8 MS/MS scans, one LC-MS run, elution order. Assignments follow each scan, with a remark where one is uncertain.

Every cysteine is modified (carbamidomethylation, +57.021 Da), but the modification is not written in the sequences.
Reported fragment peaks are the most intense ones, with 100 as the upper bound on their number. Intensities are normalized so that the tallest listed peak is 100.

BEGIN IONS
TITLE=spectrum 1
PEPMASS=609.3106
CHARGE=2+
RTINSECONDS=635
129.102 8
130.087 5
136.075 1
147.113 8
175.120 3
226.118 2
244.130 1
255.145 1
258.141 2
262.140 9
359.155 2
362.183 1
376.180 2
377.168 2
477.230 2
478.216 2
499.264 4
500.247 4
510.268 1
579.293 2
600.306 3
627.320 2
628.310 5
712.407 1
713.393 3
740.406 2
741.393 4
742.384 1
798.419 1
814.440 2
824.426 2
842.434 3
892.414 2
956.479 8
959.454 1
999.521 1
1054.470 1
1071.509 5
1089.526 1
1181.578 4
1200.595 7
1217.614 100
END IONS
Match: RQ[+0.9840]VDQLTNDK
Estimated probability: 0.55
Close rivals: RQVDQ[+0.9840]LTNDK 0.30
Localization is not certain.
Peak assignments (first sequence): 1217.61 [prec] | 262.14 [y2] | 956.48 [b8] | 147.11 [y1] | 129.10 [y1-H2O] | 1071.51 [b9] | 628.31 [b5] | 130.09 [y1-NH3] | 500.25 [b4] | 741.39 [b6] | 600.31 [prec-H2O++] | 713.39 [a6] | 842.43 [b7] | 814.44 [a7] | 824.43 [b7-H2O] | 376.18 [y3] | 359.16 [y3-NH3] | 477.23 [y4] | 244.13 [y2-H2O]

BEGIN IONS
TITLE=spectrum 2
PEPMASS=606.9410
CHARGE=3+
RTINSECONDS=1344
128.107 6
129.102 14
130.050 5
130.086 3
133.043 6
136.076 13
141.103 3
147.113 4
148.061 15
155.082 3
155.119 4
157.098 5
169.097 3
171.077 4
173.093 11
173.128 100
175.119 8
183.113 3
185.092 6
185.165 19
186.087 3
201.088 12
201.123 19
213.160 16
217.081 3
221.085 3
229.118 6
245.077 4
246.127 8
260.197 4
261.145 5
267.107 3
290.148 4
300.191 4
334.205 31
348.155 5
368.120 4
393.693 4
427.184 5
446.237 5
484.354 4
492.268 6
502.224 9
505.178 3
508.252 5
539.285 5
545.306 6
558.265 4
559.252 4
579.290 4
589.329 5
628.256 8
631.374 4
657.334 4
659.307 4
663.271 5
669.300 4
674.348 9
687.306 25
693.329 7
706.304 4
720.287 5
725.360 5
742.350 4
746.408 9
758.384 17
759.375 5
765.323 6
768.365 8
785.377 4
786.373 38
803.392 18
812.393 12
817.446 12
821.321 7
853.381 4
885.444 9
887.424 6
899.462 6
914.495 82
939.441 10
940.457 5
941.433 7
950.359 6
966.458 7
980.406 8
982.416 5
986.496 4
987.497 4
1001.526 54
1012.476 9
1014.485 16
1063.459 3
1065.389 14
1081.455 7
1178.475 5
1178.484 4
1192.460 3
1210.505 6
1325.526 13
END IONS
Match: HELQANCYEEVK[+27.9949]DR
Estimated probability: 0.90
Peak assignments: 786.37 [y6-NH3] | 687.31 [b11++] | 803.39 [y6] | 136.08 [Y immonium] | 674.35 [y5] | 175.12 [y1] | 966.46 [y7] | 693.33 [b6] | 133.04 [C(cam) immonium] | 545.31 [y4] | 508.25 [b4] | 427.18 [b7++] | 446.24 [y3] | 579.29 [b5] | 393.69 [y6-NH3++] | 290.15 [y2] | 785.38 [y6-H2O] | 267.11 [b2]

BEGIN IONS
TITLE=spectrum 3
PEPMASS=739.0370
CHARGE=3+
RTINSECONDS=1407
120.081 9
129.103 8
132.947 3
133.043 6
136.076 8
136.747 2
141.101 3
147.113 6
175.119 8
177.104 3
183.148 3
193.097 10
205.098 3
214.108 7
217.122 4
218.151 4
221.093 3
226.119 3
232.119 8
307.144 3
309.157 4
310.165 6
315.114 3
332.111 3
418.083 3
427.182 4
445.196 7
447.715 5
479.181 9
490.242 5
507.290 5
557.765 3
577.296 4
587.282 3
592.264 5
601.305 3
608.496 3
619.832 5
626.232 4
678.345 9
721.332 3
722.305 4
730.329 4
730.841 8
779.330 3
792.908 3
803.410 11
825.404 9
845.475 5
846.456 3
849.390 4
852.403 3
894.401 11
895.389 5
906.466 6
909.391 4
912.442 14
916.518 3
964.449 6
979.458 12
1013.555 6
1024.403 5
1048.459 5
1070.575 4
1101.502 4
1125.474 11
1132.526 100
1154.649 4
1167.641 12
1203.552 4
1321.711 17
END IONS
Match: ATCAPQHGAPGPGPADASK[+27.9949]VVAK
Estimated probability: 0.35
Close rivals: something else 0.65
Peak assignments: 1321.71 [y14] | 1167.64 [y12] | 894.40 [b9] | 129.10 [y1-H2O] | 906.47 [y19++] | 147.11 [y1] | 1013.56 [y10] | 133.04 [C(cam) immonium] | 1048.46 [b11] | 845.48 [y8] | 507.29 [y10++] | 218.15 [y2] | 1070.58 [y11] | 315.11 [b3-H2O] | 916.52 [y9]

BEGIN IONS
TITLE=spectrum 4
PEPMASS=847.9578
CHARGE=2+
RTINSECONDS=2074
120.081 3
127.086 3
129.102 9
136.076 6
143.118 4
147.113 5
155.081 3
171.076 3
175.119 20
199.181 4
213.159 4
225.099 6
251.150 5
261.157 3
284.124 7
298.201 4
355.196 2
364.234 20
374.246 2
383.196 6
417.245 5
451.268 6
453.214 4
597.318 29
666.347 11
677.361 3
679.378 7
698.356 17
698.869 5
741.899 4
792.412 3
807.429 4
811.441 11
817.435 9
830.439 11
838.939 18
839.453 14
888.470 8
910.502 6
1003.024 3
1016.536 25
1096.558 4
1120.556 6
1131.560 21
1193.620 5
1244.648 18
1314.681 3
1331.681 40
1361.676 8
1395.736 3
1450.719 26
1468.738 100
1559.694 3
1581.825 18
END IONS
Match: LLHSLDQAK[+14.0157]EELER
Estimated probability: 0.60
Close rivals: LLHSLDQAKE[+14.0157]ELER 0.15; LLHSLDQAKEE[+14.0157]LER 0.15
Localization is not certain.
Peak assignments (first sequence): 1468.74 [y12] | 1331.68 [y11] | 1450.72 [y12-H2O] | 1016.54 [y8] | 1131.56 [y9] | 364.23 [b3] | 175.12 [y1] | 1581.83 [y13] | 1244.65 [y10] | 839.45 [prec-NH3++] | 666.35 [y11++] | 817.44 [y6] | 888.47 [y7] | 679.38 [b6] | 225.10 [internal HS] | 451.27 [b4] | 417.25 [y3] | 251.15 [internal LH] | 199.18 [a2] | 807.43 [b7]

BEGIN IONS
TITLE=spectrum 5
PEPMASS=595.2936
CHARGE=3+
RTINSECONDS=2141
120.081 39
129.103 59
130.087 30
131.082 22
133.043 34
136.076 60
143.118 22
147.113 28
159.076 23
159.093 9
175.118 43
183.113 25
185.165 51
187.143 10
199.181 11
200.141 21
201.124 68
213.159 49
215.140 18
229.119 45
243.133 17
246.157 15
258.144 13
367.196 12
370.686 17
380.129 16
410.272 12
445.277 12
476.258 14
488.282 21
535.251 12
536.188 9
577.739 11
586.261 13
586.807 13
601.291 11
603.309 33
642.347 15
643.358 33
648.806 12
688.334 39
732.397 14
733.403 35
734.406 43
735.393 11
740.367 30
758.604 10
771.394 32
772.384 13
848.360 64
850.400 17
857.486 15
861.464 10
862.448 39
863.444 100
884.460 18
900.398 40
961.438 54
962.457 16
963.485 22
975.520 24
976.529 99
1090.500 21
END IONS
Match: KQE[+14.0157]LEEICHDLEAR
Estimated probability: 0.30
Close rivals: KQELE[+14.0157]EICHDLEAR 0.30; K[+14.0157]QELEEICHDLEAR 0.25; something else 0.15
Localization is not certain.
Peak assignments (first sequence): 175.12 [y1] | 900.40 [y7] | 120.08 [b2-H2O++] | 133.04 [C(cam) immonium] | 603.31 [y5] | 771.39 [b6] | 740.37 [y6] | 488.28 [y4] | 884.46 [b7] | 370.69 [y6++] | 246.16 [y2] | 642.35 [b5] | 648.81 [b10++]

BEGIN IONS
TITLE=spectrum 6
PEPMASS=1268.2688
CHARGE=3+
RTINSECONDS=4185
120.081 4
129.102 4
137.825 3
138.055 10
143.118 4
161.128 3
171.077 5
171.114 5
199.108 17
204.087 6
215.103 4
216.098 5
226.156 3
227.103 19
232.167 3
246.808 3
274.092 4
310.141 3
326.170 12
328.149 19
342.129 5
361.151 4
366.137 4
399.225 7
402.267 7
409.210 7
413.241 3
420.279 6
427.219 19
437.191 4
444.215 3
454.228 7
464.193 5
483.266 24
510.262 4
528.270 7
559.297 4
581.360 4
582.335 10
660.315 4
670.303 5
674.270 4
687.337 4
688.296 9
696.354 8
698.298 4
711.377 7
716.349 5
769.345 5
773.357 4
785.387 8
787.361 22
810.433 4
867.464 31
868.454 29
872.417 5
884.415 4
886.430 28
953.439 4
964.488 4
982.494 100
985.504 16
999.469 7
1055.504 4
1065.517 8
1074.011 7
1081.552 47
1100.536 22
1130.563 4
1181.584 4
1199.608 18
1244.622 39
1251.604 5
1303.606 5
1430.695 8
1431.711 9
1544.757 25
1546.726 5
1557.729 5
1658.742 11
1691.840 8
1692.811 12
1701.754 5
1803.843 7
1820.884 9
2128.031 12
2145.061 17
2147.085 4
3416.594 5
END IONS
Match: no confident match

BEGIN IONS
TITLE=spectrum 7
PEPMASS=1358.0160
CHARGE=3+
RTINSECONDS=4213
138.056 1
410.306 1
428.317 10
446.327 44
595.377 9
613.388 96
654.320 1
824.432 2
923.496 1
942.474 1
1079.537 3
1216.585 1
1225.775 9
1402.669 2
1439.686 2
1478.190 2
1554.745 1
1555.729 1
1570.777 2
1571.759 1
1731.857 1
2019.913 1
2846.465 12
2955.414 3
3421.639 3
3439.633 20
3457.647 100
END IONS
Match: GILTLKYPIEHGIVTN[+0.9840]WDDMEKIWHHTFYNELR picked at isotope +2
Estimated probability: 0.55
Close rivals: something else 0.45
Peak assignments: 1079.54 [y8] | 1402.67 [y10] | 942.47 [y7] | 1216.59 [y9]

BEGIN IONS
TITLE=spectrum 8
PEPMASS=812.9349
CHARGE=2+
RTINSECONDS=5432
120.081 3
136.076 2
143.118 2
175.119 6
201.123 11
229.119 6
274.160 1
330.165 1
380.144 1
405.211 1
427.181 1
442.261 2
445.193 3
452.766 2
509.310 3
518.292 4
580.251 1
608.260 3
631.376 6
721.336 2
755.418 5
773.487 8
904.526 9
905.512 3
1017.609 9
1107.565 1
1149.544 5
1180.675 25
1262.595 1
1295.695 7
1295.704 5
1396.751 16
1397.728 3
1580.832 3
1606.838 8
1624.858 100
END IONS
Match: DLTDYLMK[+14.0157]ILTER
Estimated probability: 0.90
Peak assignments: 1624.86 [prec] | 1180.68 [y9] | 1396.75 [y11] | 201.12 [a2] | 1017.61 [y8] | 904.53 [y7] | 773.49 [y6] | 229.12 [b2] | 631.38 [y5] | 175.12 [y1] | 755.42 [y12++] | 1295.70 [y10] | 518.29 [y4] | 445.19 [b4] | 608.26 [b5] | 509.31 [y8++] | 721.34 [b6] | 136.08 [Y immonium] | 452.77 [y7++] | 1107.57 [b9] | 380.14 [internal TDY] | 330.17 [b3] | 427.18 [b4-H2O] | 405.21 [y3] | 274.16 [internal MK[+14.0157]]

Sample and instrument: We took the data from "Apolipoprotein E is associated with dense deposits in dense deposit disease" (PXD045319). The sample was taken from Homo sapiens. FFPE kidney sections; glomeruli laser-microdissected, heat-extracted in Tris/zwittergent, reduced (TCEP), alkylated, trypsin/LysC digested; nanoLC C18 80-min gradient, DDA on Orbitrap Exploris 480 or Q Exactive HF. The sample: material: laser-microdissected glomeruli (FFPE kidney biopsy). The protease here was trypsin.